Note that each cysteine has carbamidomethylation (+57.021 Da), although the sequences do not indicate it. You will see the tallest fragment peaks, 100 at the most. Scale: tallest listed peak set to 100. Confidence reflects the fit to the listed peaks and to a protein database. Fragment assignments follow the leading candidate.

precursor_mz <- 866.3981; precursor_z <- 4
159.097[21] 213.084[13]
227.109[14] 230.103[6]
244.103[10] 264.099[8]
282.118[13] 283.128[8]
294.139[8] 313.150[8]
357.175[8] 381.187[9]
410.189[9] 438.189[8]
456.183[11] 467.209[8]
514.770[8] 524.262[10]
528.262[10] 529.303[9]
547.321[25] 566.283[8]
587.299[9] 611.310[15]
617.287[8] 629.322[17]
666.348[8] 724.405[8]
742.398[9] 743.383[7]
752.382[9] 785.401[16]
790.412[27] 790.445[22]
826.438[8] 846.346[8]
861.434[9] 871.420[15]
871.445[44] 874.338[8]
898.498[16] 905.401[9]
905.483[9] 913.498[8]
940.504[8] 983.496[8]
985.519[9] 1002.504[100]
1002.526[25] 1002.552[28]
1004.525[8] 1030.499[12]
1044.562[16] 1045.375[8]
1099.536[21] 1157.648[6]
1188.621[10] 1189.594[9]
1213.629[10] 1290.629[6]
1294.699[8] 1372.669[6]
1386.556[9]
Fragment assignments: b3 = 282.118 | b4 = 381.187 | b5 = 528.262 | y5-H2O = 529.303 | y5 = 547.321 | b7 = 742.398 | y7 = 790.412 | b8 = 871.420 | y9 = 1002.504 | b10 = 1099.536
Interpretation: SGHVFTIEPMICEGGWQDETWPDGWTAVTR - highly likely, 90%
PTMs: only the fixed ones
Formula: C154H220N40O48S2
Calculated monoisotopic mass: 3461.5445 Da
Share of listed intensity explained: 29%
Cleavages seen: 9 of 29
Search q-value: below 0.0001
Source protein: Methionine aminopeptidase 1 (METAP1, P53582)
Location: 320-349
Residues whose order the peaks leave open: S1-H3, T6-I7, P9-M10, I11-W21, P22-D23, G24-W25, T26-R30

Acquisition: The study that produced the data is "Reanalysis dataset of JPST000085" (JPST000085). This sample is of Homo sapiens origin. The sample was digested using trypsin. The experiment used TripleTOF 5600 as its mass spectrometer.